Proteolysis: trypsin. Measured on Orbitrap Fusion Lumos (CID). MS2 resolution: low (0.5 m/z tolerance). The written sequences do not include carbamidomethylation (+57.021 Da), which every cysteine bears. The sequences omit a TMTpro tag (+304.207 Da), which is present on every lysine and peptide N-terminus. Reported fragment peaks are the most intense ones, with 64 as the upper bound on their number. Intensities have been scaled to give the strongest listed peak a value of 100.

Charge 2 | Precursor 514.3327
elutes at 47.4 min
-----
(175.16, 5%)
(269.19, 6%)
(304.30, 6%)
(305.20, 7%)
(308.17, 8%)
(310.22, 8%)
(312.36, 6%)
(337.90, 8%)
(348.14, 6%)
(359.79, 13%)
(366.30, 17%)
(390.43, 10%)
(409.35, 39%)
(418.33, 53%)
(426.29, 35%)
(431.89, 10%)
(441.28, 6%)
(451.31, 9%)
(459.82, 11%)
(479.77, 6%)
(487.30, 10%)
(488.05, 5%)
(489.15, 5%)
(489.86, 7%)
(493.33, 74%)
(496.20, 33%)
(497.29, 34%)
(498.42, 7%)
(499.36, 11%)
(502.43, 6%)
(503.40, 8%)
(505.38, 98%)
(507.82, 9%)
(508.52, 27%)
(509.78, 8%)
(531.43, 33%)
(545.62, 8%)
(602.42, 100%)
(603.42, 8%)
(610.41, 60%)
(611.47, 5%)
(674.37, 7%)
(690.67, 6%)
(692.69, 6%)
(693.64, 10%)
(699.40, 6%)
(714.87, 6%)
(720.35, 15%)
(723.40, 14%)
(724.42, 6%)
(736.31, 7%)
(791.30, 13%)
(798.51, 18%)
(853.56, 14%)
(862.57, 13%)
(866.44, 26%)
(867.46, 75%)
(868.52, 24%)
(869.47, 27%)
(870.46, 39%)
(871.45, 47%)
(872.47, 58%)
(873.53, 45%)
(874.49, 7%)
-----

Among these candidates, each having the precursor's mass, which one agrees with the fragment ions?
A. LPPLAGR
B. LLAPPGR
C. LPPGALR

The answer is B. Totals of matched b and y ions: 5 for A, 10 for B and 5 for C.

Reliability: fairly confident
Matched peaks:
y1+ 175.16
y4+ 426.29
y5+ 497.29
y6+ 610.41
b1+ 418.33
b2+ 531.43
b3+ 602.42
b4+ 699.40
b6+ 853.56
a1+ 390.43
a2+ 503.40
precursor-H2O++ 505.38
y5+ 13C 498.42
b3+ 13C 603.42
y6+ 13C 611.47